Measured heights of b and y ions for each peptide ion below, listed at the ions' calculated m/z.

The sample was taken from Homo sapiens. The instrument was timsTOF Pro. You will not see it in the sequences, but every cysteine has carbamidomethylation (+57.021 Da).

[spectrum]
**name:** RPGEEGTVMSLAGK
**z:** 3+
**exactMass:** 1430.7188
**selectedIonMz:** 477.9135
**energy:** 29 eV
[275.171, 445] y3|[311.183, 495] b3|[388.255, 218] y4
[440.225, 425] b4|[475.287, 406] y5|[479.227, 732] b9++
[569.268, 435] b5|[579.285, 420] b11++|[606.328, 999] y6
[626.289, 519] b6|[705.396, 297] y7|[727.337, 465] b7
[806.444, 495] y8|[826.405, 658] b8|[957.446, 104] b9

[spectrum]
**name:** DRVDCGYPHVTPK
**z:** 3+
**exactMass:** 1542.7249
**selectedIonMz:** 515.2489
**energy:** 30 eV
[244.166, 384] y2|[345.213, 44] y3|[433.677, 694] b7++
[486.231, 667] b4|[550.733, 606] b9++|[581.341, 462] y5
[600.267, 384] b10++|[636.806, 454] y11++|[646.261, 584] b5
[650.791, 506] b11++|[678.393, 292] y6|[703.283, 999] b6
[866.346, 419] b7|[1100.458, 340] b9

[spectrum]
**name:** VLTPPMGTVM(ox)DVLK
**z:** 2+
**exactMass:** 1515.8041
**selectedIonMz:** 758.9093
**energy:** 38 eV
[213.160, 690] b2|[359.265, 781] y3|[821.444, 999] y7
[1009.506, 372] y9|[1106.558, 418] y10|[1203.611, 618] y11
[1304.659, 736] y12

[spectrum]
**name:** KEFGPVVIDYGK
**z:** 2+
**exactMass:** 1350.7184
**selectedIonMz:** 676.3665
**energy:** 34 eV
[367.198, 388] y3|[405.213, 474] b3|[462.235, 999] b4
[482.225, 597] y4|[595.309, 697] y5|[658.356, 410] b6
[694.377, 489] y6|[757.424, 410] b7|[870.508, 367] b8
[890.498, 639] y8|[947.520, 395] y9|[985.535, 525] b9
[1094.588, 546] y10|[1205.620, 266] b11|[1223.631, 697] y11

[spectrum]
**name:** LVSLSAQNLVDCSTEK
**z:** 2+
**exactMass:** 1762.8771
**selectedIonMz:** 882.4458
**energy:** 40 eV
[213.160, 445] b2|[300.192, 576] b3|[377.203, 418] y3
[413.276, 299] b4|[464.235, 543] y4|[500.308, 434] b5
[571.345, 429] b6|[624.266, 505] y5|[699.404, 999] b7
[739.293, 956] y6|[813.446, 413] b8|[838.361, 950] y7
[926.531, 413] b9|[951.445, 456] y8|[1025.599, 130] b10
[1065.488, 461] y9|[1140.626, 54] b11|[1193.547, 337] y10
[1264.584, 250] y11|[1300.657, 608] b12|[1351.616, 608] y12
[1464.700, 489] y13|[1551.732, 212] y14

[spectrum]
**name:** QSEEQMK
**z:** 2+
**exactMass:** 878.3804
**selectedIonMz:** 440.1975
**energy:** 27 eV
[278.153, 486] y2|[345.140, 787] b3|[406.212, 686] y3
[535.254, 480] y4|[664.297, 999] y5

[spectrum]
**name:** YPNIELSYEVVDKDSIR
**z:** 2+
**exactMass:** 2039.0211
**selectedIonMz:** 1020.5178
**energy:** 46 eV
[375.166, 483] b3|[488.250, 999] b4|[490.262, 542] y4
[617.293, 423] b5|[618.357, 931] y5|[730.377, 415] b6
[733.384, 483] y6|[817.409, 796] b7|[832.452, 483] y7
[931.521, 593] y8|[980.472, 593] b8|[1060.563, 940] y9
[1223.627, 559] y10|[1310.659, 313] y11|[1423.743, 601] y12

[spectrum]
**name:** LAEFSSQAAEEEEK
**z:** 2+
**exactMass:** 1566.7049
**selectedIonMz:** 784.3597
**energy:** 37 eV
[314.171, 489] b3|[461.239, 198] b4|[534.241, 147] y4
[548.271, 353] b5|[635.304, 166] b6|[663.283, 521] y5
[734.320, 578] y6|[763.362, 299] b7|[805.357, 429] y7
[834.399, 187] b8|[905.436, 269] b9|[933.416, 263] y8
[1020.448, 999] y9|[1107.480, 437] y10|[1254.548, 524] y11
[1292.564, 201] b12|[1383.591, 640] y12|[1454.628, 136] y13

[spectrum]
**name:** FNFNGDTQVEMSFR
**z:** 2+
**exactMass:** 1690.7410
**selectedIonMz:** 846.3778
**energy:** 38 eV
[262.119, 617] b2|[322.187, 931] y2|[409.187, 715] b3
[409.219, 771] y3|[540.260, 703] y4|[669.302, 999] y5
[695.278, 296] b6|[768.371, 660] y6|[896.429, 426] y7
[997.477, 549] y8|[1023.453, 691] b9|[1112.504, 542] y9
[1152.496, 407] b10|[1169.526, 826] y10|[1283.536, 413] b11
[1283.568, 321] y11

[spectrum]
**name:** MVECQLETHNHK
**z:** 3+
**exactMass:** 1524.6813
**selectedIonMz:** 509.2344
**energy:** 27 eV
[535.274, 917] y4|[583.772, 890] y9++|[636.321, 872] y5
[648.294, 999] y10++|[697.828, 763] y11++|[761.332, 708] b6
[765.364, 708] y6|[878.448, 409] y7|[1006.506, 708] y8
[1166.537, 536] y9

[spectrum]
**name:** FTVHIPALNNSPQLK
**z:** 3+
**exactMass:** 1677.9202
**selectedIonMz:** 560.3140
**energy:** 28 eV
[286.674, 889] y5++|[348.192, 913] b3|[383.716, 521] b7++
[485.251, 754] b4|[485.308, 791] y4|[554.301, 325] b10++
[572.340, 582] y5|[597.817, 962] b11++|[597.846, 343] y11++
[598.335, 999] b5|[686.383, 515] y6|[695.388, 264] b6
[766.425, 533] b7|[766.433, 423] y14++|[800.426, 907] y7
[879.509, 398] b8|[913.510, 331] y8

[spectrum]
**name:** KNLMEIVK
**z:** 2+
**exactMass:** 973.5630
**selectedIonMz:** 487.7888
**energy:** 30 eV
[246.181, 477] y2|[359.265, 322] y3|[487.270, 432] b4
[488.308, 503] y4|[616.312, 851] b5|[729.396, 915] b6
[732.432, 219] y6|[846.475, 999] y7